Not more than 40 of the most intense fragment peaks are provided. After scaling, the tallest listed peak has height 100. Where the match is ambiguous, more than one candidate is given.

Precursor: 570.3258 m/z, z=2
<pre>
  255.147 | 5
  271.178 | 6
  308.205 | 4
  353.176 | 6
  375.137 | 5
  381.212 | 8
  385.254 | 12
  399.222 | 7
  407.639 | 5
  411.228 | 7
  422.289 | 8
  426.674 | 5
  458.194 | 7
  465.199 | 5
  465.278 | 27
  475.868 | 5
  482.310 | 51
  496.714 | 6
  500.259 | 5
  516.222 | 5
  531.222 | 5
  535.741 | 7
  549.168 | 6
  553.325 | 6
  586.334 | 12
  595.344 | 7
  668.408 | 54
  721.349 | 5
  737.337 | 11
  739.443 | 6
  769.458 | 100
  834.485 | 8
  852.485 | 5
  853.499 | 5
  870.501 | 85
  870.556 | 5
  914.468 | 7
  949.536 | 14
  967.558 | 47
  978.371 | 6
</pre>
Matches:
* ATPTTVSPPLR (confidence 0.99)
Mods: none | Elemental formula: C50H86N14O16 | Monoisotopic mass: 1138.6346 Da | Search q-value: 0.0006 | Source protein: Inter-alpha-trypsin inhibitor heavy chain H3-like (LOC115150234, A0A674A2F1) | Order not shown by the fragments: A1-T2, V6-S7, P9-R11
Assignments:
y3: 385.254
y4: 482.310
y6: 668.408
y7: 769.458
y8: 870.501
y9: 967.558
y2-NH3: 271.178
y4-NH3: 465.278
y8-H2O: 852.485
y9-H2O: 949.536
b4-H2O: 353.176
int(VSPP): 381.212
int(PTTV): 399.222

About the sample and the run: Protease for the digest: trypsin. Spectrometer: timsTOF Pro.